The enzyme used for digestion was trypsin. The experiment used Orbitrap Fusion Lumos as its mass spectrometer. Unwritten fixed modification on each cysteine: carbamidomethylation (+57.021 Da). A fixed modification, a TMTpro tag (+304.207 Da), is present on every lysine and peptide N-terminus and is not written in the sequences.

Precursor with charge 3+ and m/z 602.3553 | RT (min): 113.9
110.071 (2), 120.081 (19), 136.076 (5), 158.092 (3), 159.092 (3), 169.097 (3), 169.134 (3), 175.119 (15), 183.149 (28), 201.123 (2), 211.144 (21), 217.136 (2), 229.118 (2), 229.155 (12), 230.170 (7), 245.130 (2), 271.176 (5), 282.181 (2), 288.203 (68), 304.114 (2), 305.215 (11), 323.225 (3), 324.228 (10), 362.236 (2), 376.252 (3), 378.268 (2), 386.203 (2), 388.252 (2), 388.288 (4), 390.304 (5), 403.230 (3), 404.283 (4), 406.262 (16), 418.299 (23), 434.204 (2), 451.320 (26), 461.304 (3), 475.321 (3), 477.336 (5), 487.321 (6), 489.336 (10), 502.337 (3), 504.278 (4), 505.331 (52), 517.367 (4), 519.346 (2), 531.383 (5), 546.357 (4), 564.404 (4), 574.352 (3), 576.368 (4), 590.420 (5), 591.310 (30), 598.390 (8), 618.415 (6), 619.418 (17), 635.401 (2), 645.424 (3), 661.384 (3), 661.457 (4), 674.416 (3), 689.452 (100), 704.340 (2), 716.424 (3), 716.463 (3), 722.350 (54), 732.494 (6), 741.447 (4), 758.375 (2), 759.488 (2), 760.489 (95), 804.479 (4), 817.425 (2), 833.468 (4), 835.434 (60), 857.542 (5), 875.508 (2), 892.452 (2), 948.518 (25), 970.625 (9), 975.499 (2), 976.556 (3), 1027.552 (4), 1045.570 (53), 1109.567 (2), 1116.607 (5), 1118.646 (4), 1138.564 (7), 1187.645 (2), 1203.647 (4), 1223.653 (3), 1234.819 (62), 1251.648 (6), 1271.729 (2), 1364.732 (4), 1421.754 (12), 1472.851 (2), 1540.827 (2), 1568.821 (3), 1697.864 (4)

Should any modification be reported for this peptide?
No reportable modification.

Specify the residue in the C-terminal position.
Arginine (R).

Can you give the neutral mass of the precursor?
The neutral mass is 1804.044 Da, from (m/z − 1.00728) × 3.

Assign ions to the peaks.
175.12 y1+ +R, 288.20 y2+ +L, 403.23 y3+ +D, 504.28 y4+ +T, 591.31 y5+ +S, 722.35 y6+ +M, 835.43 y7+ +L, 948.52 y8+ +L, 1045.57 y9+ +P, 1116.61 y10+ +A, 1187.65 y11+ +A, 406.26 b1+ +T, 505.33 b2+ +V, 618.42 b3+ +L, 689.45 b4+ +A, 760.49 b5+ +A, 857.54 b6+ +P, 970.63 b7+ +L, 158.09 y1-NH3+, 271.18 y2-NH3+, 386.20 y3-NH3+, 704.34 y6-H2O+, 817.43 y7-H2O+, 1027.55 y9-H2O+, 487.32 b2-H2O+, 378.27 a1+, 477.34 a2+, 590.42 a3+, 661.46 a4+, 732.49 a5+, 169.10 internal-AP, 183.15 internal-PL-CO, 201.12 internal-DL-CO, 211.14 internal-PL, 217.14 internal-LM-CO, 229.12 internal-DL, 245.13 internal-LM, 282.18 internal-APL, 304.11 internal-STD, 324.23 internal-PLL, 305.22 tag ion

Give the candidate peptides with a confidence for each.
1. TVLAAPLLMSTDLR - 0.99

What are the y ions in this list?
y1, y2, y3, y4, y5, y6, y7, y8, y9, y10 and y11.

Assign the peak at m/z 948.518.
The peak at m/z 948.518 is y8+: the last 8 residues (LLMSTDLR), charge 1+.

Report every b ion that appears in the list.
b1, b2, b3, b4, b5, b6 and b7.